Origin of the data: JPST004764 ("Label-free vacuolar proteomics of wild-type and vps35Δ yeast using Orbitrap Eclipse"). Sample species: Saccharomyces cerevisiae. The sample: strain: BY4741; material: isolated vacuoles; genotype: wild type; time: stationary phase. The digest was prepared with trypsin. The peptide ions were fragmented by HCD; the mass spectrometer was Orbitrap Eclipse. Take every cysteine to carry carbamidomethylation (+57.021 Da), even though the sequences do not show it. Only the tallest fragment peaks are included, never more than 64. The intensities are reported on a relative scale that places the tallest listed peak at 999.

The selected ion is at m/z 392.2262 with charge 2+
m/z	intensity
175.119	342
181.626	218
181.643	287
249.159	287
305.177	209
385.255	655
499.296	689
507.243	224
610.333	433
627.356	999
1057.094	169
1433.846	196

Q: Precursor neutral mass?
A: 782.438 Da, obtained as 2 × (m/z − 1.00728).

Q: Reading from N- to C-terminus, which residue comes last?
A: Arginine (R)

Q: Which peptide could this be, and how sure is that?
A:
1. GVQNPIR | 99%

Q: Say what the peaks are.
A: y1 (175.12); y3 (385.26); y4 (499.30); y5-17 (610.33); y5 (627.36)